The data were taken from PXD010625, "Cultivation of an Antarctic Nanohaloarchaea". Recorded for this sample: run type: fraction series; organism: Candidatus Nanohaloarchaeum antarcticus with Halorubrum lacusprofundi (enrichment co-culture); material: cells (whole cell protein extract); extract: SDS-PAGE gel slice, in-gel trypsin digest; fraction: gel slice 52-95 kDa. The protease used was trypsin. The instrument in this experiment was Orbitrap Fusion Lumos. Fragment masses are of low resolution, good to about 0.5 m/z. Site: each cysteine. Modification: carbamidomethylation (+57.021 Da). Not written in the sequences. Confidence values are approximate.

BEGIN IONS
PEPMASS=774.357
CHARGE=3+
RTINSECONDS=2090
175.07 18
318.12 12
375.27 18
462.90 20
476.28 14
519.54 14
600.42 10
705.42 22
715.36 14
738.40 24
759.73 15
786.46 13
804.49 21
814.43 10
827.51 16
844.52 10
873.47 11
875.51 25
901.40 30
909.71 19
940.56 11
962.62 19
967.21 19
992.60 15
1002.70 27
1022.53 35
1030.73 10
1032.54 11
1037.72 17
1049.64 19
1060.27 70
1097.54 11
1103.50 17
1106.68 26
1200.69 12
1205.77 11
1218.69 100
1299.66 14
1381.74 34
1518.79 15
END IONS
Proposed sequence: AMDADGELHYPVFAVNDTPMK (very strong, 99%)
Formula: C102H153N25O33S2 | Backbone bonds with an ion: 13 of 20 | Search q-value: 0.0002 | Residues whose order the peaks leave open: A1-M2, G6-L8, P11-V12, N16-D17, P19-K21
Ions assigned:
- a2+, 175.07
- b3+, 318.12
- y3+, 375.27
- y4+, 476.28
- y6+, 705.42
- b14++ or y13++, 759.73
- y7-H2O+, 786.46
- y7+, 804.49
- y8+, 875.51
- y16++, 909.71
- b9+, 940.56
- y17++, 967.21
- y18++, 1002.70
- y9+, 1022.53
- y19++, 1060.27
- b10+, 1103.50
- b11+ or y11-H2O+, 1200.69
- y11+, 1218.69
- b12+, 1299.66
- y12+, 1381.74
- y13+, 1518.79